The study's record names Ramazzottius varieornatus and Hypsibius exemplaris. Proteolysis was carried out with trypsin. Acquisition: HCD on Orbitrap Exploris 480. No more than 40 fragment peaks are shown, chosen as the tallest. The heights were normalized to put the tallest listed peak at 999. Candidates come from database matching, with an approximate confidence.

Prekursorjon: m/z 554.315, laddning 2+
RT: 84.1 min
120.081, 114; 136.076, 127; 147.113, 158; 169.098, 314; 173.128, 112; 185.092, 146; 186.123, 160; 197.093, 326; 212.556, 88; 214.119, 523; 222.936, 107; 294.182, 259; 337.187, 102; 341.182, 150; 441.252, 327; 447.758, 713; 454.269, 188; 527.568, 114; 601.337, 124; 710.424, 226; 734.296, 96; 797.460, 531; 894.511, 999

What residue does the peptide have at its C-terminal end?
K, that is, lysine.

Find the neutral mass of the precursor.
Applying (m/z − 1.00728) × 2 yields 1106.615 Da.

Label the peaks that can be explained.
{"y8": 894.511, "y8(2+)": 447.758, "y7": 797.460, "b2": 214.119, "y3": 441.252, "b2-17": 197.093, "y2": 294.182, "y6": 710.424, "PSGVI internal": 454.269, "a2": 186.123, "y1": 147.113, "PSGV internal": 341.182, "PS internal": 185.092, "PSGVIF internal": 601.337, "immonium F": 120.081}

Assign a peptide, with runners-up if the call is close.
VNPSGVIFFK
Match confidence: secure

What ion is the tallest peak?
That's y8 at m/z 894.511, in other words the last 8 residues (PSGVIFFK), charge 1+.

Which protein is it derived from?
Alpha-galactosidase (BV898_09451, A0A1W0WML7, Hypsibius exemplaris), residues 406 to 415; it is shared, with other genes numbering 1.

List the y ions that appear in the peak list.
y1, y2, y3, y6, y7 and y8.

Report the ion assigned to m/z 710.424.
m/z 710.424: y6, the last 6 residues (GVIFFK), charge 1+.